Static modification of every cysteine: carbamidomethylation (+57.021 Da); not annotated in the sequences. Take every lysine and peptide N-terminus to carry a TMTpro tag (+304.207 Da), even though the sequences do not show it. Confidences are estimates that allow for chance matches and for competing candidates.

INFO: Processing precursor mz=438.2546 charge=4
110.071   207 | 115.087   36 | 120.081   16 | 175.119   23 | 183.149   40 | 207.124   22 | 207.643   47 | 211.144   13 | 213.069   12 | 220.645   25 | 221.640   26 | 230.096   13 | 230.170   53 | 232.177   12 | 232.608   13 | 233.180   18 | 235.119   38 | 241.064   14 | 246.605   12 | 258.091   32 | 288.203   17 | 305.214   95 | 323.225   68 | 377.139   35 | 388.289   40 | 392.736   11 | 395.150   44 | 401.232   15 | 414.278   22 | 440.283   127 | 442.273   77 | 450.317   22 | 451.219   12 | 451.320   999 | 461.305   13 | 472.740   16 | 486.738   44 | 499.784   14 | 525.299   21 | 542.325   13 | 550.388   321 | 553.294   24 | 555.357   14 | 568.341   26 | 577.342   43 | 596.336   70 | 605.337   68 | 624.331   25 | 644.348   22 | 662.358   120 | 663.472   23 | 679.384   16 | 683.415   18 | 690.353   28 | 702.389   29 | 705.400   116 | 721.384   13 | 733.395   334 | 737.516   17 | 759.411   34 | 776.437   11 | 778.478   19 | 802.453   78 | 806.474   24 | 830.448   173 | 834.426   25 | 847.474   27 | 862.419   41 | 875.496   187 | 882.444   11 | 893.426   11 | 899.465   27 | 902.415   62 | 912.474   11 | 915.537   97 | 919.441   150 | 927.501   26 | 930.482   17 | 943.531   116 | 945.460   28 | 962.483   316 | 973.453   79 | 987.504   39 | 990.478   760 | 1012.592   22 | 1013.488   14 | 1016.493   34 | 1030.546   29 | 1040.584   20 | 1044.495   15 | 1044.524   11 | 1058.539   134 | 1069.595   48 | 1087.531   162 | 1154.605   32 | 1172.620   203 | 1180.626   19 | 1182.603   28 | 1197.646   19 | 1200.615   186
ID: CPHYGAPLVK
Confidence: very high
Molecular formula: C68[13C]14H130N16[15N]4O19S | Share of listed intensity explained: 55% | Measured neutral mass: 1748.989 Da
Peak labels: [(451.320, "y1"), (550.388, "y2"), (663.472, "y3"), (862.419, "b4"), (919.441, "b5"), (990.478, "b6"), (1087.531, "b7"), (1200.615, "b8"), (451.219, "b5-18(2+)"), (486.738, "b6-18(2+)"), (1182.603, "b8-18"), (834.426, "a4"), (962.483, "a6"), (1172.620, "a8"), (875.496, "precursor(2+)"), (183.149, "PL-28 internal"), (207.124, "PH-28 internal"), (211.144, "PL internal"), (235.119, "PH internal"), (110.071, "imm H"), (305.214, "whole tag")]

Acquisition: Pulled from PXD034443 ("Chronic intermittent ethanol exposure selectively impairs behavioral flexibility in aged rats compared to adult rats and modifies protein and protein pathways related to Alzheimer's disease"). This one is from Rattus norvegicus. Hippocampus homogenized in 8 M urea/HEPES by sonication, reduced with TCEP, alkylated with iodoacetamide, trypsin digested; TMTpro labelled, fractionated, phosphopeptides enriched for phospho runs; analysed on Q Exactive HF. Protein digestion was performed with trypsin. Recorded on Q Exactive HF.